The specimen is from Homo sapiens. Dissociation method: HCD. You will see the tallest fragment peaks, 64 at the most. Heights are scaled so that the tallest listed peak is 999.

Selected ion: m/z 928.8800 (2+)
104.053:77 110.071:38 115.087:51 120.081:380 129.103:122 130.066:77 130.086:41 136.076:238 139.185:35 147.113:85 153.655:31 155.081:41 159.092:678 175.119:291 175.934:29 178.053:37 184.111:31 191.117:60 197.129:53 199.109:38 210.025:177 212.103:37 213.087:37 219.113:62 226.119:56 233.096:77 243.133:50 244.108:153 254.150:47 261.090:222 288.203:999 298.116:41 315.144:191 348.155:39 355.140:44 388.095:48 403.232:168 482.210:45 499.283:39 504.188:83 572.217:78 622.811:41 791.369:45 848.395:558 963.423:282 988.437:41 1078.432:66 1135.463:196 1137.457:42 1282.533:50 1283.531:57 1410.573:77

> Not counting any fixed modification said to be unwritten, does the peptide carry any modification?
The answer is yes: deamidation on N9 and carbamidomethylation on C11.

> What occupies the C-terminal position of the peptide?
Arginine (R).

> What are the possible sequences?
MEWGAFGDN[+0.9840]GC[+57.0215]LDDIR
P(correct): 0.99

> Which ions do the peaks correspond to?
104.053 [imm M], 120.081 [imm F], 159.092 [imm W], 175.119 [y(1)], 191.117 [int(AF-CO)], 219.113 [int(AF)], 233.096 [a(2)], 244.108 [int(WG)], 261.090 [b(2)], 288.203 [y(2)], 315.144 [int(WGA)], 403.232 [y(3)], 482.210 [y(8) 2+], 504.188 [b(4)], 791.369 [y(6)], 848.395 [y(7)], 963.423 [y(8)], 1078.432 [y(9)], 1135.463 [y(10)], 1282.533 [y(11)], 1283.531 [y(11) M+1], 1410.573 [y(13)]

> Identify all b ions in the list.
b2 and b4.